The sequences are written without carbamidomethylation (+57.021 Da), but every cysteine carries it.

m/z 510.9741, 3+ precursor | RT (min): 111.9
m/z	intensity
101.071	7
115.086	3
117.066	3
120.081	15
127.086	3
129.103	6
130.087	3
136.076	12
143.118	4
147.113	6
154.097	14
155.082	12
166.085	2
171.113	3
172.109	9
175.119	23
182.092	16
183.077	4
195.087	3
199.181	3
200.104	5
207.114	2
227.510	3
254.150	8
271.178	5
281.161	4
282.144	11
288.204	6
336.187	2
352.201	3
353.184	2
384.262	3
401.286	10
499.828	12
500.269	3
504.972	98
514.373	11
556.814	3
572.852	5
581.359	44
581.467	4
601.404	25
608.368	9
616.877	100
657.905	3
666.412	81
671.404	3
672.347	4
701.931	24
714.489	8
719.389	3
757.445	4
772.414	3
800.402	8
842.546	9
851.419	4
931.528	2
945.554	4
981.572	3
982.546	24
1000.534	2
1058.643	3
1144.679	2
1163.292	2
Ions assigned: {"175.12": "y1 +R", "288.20": "y2 +L", "401.29": "y3 +L", "514.37": "y4 +L", "601.40": "y5 +S", "714.49": "y6 +L", "842.55": "y7 +Q", "499.83": "y8++ +R", "581.36": "y9++ +Y", "616.88": "y10++ +A", "666.41": "y11++ +V", "701.93": "y12++ +A", "200.10": "b2 +QA", "384.26": "y3-NH3", "1144.68": "y9-NH3", "572.85": "y9-NH3++", "608.37": "y10-NH3++", "657.91": "y11-NH3++", "182.09": "b2-H2O", "183.08": "b2-NH3", "281.16": "b3-H2O", "282.14": "b3-NH3", "352.20": "b4-H2O", "353.18": "b4-NH3", "672.35": "b6-NH3", "336.19": "b6-H2O++", "800.40": "b7-NH3", "500.27": "b9-H2O++", "556.81": "b10-H2O++", "101.07": "a1", "172.11": "a2", "271.18": "a3", "504.97": "precursor-H2O+++", "143.12": "AV-CO internal", "171.11": "AV internal", "136.08": "imm Y"}
Sequence: QAVAYRQLSLLLR
Certainty: 0.99
Other possibilities: none
Mods: none
Formula: C69H119N21O18
Precursor mass error: -2.4 ppm
Bond coverage: 12 of 12
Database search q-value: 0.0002
Measured neutral mass: 1529.900 Da
Order taken from the database: none

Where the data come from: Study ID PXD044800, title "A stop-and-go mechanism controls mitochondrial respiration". The material is from Saccharomyces cerevisiae. The study asks how assembly of respiratory complex IV and ATP synthase (complex V) is coordinated in yeast mitochondria, identifying the protein Mra1 as a brake on complex IV assembly. Mitochondria from wild-type and knockout yeast were analysed by complexome profiling (blue-native gel slices) and by differential label-free proteomics of triplicate mitochondrial preparations. Recorded for this sample: material: mitochondria. Enzyme: trypsin. Note that the instrument was Orbitrap Exploris 480.